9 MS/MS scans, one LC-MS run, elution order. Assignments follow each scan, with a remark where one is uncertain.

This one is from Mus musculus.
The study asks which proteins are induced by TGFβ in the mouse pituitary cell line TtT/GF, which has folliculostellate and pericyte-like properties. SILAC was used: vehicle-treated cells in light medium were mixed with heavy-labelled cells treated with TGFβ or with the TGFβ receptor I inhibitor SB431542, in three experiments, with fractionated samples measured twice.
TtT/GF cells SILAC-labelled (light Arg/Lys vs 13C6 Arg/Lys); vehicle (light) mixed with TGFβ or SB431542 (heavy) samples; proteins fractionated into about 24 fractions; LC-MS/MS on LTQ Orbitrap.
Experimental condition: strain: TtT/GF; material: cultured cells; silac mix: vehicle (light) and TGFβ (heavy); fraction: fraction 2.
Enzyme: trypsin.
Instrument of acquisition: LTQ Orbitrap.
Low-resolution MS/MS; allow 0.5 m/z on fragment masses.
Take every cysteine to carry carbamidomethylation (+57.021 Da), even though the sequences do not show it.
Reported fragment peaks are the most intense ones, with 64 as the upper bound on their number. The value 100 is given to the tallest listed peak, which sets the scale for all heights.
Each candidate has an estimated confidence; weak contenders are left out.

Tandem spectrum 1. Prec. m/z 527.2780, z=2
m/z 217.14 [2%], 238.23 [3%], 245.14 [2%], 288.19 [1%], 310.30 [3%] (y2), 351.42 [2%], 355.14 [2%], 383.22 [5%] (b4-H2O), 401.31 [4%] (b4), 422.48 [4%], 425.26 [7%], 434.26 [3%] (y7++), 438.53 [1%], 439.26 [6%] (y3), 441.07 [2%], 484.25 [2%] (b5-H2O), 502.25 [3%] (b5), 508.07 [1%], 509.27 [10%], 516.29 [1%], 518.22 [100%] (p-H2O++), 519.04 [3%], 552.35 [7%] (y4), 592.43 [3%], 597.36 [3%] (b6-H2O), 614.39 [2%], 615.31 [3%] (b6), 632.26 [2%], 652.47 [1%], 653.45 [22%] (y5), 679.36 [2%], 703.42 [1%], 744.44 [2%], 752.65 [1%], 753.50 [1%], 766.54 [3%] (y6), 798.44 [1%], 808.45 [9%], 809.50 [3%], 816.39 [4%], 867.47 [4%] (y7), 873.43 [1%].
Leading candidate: ADTLTLEER(+6.02) 99%

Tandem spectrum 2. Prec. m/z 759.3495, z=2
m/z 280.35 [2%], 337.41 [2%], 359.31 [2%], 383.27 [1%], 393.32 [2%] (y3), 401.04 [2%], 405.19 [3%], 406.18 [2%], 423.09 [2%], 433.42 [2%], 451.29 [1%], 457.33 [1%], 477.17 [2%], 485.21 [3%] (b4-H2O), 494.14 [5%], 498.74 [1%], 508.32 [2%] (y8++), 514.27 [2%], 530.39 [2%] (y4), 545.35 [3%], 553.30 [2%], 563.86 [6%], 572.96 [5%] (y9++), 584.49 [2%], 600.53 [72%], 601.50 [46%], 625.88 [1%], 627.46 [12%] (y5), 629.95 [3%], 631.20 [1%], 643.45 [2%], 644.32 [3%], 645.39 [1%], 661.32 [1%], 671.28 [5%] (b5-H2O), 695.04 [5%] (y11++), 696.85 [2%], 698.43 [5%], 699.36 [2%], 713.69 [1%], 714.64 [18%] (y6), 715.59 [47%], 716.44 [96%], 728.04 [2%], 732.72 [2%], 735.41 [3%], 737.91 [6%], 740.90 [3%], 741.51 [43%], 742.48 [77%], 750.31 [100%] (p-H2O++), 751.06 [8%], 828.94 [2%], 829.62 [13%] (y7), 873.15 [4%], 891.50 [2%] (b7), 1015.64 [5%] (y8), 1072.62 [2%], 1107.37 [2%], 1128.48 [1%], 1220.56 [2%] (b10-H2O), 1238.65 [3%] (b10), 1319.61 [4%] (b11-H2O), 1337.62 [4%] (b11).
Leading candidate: EEDEWDSPHIVR(+6.02) 99%

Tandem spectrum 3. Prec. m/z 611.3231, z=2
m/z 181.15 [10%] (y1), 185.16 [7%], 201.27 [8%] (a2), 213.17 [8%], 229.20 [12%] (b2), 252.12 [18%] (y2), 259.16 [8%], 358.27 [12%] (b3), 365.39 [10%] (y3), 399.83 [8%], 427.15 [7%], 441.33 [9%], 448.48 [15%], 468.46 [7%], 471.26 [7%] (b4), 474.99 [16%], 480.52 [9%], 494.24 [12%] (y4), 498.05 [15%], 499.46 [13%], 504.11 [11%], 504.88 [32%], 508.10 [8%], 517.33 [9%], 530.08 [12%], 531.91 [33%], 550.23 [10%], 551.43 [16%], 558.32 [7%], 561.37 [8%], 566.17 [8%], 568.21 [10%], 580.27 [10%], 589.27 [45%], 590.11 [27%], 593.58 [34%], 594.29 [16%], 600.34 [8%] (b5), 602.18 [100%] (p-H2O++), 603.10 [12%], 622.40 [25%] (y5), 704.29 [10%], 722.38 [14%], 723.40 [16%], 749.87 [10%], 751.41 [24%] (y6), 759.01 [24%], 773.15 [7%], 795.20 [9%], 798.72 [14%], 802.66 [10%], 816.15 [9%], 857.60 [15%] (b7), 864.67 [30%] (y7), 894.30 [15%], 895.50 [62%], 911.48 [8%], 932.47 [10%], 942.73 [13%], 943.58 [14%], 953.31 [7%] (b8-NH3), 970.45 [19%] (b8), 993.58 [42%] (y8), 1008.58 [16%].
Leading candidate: VEELEQELAR(+6.02) 99%

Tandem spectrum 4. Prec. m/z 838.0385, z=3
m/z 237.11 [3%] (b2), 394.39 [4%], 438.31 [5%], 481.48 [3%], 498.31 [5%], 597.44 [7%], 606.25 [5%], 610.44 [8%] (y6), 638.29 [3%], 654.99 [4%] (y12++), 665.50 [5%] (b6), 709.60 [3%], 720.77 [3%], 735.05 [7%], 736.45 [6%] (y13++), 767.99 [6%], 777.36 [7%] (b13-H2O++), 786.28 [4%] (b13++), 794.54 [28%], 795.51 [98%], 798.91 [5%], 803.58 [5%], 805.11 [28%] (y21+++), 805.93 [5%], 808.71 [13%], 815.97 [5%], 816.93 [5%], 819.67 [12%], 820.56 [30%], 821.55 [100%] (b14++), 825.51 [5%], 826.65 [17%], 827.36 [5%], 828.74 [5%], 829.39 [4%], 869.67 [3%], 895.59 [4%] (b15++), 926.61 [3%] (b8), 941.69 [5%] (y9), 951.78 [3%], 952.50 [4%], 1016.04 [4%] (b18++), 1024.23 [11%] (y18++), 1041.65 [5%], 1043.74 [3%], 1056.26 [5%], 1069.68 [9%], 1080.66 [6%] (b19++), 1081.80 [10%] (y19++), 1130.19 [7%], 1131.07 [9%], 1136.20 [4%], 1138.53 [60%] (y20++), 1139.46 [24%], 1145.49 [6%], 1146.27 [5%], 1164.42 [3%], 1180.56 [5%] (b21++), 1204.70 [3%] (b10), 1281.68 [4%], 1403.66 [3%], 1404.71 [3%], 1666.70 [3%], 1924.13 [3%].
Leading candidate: VHNDAQNFDYDHDAFLGAEEAK(+6.02) 99%

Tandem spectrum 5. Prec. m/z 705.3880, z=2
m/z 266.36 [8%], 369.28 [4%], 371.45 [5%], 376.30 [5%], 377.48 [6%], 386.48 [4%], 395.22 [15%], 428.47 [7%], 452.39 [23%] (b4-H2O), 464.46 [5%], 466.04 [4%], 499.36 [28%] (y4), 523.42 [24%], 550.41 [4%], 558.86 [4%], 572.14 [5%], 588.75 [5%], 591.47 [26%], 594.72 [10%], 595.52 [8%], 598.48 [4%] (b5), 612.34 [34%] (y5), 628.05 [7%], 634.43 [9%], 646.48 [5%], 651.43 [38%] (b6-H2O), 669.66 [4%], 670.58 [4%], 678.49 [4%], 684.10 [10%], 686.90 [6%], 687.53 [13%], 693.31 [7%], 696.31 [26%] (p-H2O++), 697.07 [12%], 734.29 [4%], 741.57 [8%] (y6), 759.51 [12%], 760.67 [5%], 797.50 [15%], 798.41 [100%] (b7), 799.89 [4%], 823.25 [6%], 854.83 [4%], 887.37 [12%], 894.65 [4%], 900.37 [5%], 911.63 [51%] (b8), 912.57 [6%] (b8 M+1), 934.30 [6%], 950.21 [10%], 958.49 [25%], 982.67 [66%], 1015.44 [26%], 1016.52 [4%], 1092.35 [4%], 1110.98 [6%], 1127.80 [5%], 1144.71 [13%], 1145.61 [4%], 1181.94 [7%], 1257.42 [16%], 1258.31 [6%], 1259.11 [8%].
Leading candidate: INELQAELQAFK(+6.02) 95%

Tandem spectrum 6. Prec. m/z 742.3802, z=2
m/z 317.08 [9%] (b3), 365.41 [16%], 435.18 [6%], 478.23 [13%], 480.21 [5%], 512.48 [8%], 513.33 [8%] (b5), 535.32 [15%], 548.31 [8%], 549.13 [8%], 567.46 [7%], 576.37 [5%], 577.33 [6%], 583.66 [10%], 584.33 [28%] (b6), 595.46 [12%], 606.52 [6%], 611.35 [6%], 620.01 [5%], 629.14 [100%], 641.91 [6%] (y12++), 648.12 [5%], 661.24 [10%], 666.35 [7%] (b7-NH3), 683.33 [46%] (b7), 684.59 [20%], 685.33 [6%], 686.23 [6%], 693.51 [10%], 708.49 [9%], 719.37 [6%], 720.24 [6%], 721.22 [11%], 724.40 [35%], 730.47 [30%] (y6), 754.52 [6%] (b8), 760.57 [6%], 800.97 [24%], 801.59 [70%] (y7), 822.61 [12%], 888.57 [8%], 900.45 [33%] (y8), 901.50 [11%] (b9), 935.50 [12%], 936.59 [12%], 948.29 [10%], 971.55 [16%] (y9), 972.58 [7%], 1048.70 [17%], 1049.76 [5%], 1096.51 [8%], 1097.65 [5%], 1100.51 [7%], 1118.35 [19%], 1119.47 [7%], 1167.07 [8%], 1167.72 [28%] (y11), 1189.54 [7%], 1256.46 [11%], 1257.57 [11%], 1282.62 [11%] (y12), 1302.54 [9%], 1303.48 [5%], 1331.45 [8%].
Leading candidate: SNDPVAVAFADMLK(+6.02) 99%

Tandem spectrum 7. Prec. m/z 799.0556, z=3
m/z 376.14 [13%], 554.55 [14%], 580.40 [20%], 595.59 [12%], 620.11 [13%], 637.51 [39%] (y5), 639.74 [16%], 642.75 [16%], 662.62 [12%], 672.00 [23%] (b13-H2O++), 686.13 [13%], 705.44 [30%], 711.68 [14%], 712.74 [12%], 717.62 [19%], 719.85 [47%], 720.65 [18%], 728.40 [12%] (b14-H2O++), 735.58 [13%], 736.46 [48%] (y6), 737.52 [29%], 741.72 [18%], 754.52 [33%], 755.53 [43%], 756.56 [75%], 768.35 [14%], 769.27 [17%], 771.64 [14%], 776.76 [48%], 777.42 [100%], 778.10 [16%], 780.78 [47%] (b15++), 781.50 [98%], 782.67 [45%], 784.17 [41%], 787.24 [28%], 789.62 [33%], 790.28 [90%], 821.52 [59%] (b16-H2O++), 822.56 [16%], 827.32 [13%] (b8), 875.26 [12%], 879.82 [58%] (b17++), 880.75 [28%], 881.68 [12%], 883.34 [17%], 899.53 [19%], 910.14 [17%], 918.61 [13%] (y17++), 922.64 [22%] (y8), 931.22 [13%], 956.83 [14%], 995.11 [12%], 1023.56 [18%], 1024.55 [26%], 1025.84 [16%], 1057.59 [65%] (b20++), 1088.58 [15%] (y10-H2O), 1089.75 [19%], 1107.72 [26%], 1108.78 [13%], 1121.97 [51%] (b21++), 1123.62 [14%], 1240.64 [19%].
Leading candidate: AQEACGPLEMDSALSVVQNLEK(+6.02) 90%

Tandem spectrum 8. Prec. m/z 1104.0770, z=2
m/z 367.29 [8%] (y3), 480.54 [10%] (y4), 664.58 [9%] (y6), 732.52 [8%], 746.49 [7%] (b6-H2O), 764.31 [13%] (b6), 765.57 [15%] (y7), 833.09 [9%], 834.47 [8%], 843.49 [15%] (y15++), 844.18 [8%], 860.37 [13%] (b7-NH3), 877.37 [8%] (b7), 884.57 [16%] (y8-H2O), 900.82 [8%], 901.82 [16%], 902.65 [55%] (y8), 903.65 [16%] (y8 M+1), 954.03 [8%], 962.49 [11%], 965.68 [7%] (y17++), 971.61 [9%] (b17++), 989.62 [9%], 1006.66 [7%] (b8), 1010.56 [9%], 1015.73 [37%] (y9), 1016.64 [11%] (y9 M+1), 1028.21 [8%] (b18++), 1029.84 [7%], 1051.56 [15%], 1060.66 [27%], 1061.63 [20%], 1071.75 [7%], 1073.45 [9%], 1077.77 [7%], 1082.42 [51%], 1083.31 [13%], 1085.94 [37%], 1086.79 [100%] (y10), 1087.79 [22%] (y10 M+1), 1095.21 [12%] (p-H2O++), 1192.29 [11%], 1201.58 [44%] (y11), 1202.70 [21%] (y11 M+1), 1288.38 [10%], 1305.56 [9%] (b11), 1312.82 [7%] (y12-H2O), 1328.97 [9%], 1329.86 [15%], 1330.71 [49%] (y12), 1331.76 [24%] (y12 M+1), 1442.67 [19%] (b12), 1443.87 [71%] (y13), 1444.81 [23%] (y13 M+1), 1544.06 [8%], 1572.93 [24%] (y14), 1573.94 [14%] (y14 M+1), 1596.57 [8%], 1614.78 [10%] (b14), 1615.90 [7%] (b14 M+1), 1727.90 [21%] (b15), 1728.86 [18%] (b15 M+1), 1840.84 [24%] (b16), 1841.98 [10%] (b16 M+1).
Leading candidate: YNEDLELEDAIHTAILTLK(+6.02) 99%

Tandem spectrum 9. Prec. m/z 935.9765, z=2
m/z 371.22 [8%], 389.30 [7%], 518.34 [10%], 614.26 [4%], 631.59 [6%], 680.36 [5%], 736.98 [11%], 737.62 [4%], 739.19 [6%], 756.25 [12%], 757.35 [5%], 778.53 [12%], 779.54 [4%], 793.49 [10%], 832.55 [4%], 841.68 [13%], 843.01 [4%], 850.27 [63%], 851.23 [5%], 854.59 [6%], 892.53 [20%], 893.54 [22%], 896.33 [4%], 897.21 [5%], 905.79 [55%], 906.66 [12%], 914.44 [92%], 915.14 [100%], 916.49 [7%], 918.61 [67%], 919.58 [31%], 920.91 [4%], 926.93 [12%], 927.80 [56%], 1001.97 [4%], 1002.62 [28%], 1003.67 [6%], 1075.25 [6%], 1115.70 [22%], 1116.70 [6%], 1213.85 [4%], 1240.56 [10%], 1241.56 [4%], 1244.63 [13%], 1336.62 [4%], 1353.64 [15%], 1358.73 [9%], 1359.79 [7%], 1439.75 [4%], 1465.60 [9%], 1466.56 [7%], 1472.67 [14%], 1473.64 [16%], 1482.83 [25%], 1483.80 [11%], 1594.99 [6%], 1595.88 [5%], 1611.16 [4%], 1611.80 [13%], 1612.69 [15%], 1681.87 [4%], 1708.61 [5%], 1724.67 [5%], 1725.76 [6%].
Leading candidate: unknown